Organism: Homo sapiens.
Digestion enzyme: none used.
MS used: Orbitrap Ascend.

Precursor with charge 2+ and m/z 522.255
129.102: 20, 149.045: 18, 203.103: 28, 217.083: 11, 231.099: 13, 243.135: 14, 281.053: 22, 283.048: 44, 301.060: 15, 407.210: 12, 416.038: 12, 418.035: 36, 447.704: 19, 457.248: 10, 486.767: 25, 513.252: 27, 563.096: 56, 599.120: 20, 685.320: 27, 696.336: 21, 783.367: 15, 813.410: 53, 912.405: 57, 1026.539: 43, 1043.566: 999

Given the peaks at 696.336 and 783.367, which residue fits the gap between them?
That is a gap of 87.031, so it matches serine (S) (residue mass 87.032).

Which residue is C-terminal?
Leucine or isoleucine (L/I)

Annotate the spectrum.
y6 (685.32) | y7 (813.41) | y7++ (407.21) | b2 (231.10) | b6 (696.34) | b7 (783.37) | b8 (912.41) | y2-H2O (243.14) | b8-H2O++ (447.70) | a2 (203.10) | precursor-H2O++ (513.25)

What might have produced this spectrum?
TEKAEHSEL, 0.99

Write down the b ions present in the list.
b2, b6, b7 and b8.

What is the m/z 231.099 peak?
m/z 231.099 represents b2, namely the first 2 residues (TE), charge 1+.